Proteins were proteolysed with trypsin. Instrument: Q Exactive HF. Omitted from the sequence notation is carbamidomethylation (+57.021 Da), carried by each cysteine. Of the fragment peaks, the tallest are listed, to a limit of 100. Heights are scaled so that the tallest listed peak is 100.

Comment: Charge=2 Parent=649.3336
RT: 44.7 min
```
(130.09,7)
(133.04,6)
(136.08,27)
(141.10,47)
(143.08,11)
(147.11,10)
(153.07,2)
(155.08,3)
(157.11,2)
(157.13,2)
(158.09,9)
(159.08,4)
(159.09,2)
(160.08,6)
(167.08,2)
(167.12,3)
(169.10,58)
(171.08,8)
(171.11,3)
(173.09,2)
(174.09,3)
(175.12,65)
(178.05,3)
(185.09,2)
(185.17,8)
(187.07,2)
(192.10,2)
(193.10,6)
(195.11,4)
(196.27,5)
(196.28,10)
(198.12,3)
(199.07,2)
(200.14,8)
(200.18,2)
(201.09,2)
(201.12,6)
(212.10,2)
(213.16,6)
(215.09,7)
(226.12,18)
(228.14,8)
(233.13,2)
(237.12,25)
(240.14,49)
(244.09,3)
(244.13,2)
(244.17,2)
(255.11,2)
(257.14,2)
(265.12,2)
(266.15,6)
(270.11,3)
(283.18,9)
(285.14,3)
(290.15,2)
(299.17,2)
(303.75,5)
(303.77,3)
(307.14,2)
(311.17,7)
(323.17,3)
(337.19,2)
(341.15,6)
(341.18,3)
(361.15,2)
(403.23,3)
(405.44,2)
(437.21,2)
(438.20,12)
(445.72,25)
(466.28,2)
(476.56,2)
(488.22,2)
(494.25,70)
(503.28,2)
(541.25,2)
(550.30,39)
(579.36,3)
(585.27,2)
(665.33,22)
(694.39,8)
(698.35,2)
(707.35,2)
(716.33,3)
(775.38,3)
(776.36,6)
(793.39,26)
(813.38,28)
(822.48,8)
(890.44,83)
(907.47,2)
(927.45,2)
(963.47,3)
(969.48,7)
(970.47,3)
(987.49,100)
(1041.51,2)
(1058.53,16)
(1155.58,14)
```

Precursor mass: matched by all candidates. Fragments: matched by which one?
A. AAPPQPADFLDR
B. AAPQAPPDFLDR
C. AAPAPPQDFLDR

C
Matched b and y ions: 10 for A, 9 for B and 15 for C.

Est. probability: 99%
Ions assigned: 141.10 int AP-CO | 143.08 b2+ | 157.11 y1-H2O+ | 158.09 y1-NH3+ | 167.12 int PP-CO | 169.10 int AP | 175.12 y1+ | 195.11 int PP | 198.12 int PQ-CO | 226.12 int PQ | 240.14 b3+ | 244.09 int QD | 266.15 int PAP | 283.18 a4+ | 290.15 y2+ | 311.17 b4+ | 323.17 int PPQ | 337.19 int APAP | 341.15 int PQD | 403.23 y3+ | 437.21 y7-NH3++ | 438.20 int PPQD | 445.72 y7++ | 488.22 int PQDF | 494.25 y8++ | 550.30 y4+ | 585.27 int PPQDF | 665.33 y5+ | 716.33 int PQDFLD | 775.38 y6-H2O+ | 776.36 y6-NH3+ | 793.39 y6+ | 890.44 y7+ | 969.48 y8-H2O+ | 970.47 y8-NH3+ | 987.49 y8+ | 1041.51 y9-NH3+ | 1058.53 y9+ | 1155.58 y10+